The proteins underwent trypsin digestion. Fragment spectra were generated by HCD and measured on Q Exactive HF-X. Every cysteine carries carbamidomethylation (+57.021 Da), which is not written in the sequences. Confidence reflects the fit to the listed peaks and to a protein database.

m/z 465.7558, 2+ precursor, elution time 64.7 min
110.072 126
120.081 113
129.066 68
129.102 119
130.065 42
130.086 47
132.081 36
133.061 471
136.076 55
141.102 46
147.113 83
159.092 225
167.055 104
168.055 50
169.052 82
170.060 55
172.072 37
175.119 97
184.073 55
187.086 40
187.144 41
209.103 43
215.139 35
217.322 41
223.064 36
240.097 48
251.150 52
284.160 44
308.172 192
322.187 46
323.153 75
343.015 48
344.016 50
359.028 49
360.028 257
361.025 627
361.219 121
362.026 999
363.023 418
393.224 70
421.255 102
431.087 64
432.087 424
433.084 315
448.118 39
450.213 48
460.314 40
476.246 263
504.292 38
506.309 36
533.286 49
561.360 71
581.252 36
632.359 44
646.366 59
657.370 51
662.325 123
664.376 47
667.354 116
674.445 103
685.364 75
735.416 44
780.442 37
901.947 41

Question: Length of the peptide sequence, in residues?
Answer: 8 residues in total.

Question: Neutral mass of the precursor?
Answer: The calculation (m/z − 1.00728) × 2 returns 929.497 Da.

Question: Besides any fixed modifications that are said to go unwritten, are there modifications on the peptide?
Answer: Modifications to report: none.

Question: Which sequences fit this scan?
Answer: {"GLHIYTLN": "95%"}

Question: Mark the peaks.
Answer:
- 133.06: y1
- 308.17: b3
- 421.26: b4
- 685.36: b6
- 667.35: b6-H2O
- 780.44: b7-H2O
- 657.37: a6
- 110.07: immonium H
- 136.08: immonium Y

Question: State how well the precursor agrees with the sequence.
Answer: Taking 465.7558 as the calculated m/z, the error equals 0.0 ppm.

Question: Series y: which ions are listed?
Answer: y1.

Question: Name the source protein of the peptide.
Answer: Methylenetetrahydrofolate reductase (A0A0F7SQL2), residues 277 to 284.

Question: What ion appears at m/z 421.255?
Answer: Identity of m/z 421.255: b4 - the first 4 residues (GLHI), charge 1+.